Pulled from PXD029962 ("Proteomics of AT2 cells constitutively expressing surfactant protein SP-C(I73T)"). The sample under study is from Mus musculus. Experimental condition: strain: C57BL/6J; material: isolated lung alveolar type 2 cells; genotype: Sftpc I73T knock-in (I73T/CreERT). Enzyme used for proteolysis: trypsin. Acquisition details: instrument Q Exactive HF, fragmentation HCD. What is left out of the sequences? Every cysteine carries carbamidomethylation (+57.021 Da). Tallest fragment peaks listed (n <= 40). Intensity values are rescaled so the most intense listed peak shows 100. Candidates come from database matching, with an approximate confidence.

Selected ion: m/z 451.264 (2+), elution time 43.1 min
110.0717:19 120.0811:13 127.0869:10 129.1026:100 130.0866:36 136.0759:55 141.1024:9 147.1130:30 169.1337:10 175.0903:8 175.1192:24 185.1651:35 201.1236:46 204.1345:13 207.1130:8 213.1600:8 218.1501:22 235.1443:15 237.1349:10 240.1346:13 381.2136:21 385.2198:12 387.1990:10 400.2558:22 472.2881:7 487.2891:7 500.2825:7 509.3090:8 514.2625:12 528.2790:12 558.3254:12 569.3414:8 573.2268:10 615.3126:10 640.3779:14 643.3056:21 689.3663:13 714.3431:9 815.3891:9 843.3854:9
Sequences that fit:
1. VLMASPVGK (high, 99%)
Chemical formula: C40H72N10O11S | Monoisotopic mass: 900.5103 Da | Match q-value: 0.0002 | Order not shown by the fragments: V1-L2, P6-V7
Fragment ions: y1 = 147.1130; y2 = 204.1345; y4 = 400.2558; y5 = 487.2891; y6 = 558.3254; y7 = 689.3663; b2 = 213.1600; y1-H2O = 129.1026; y1-NH3 = 130.0866; y5-H2O++ = 235.1443; a2 = 185.1651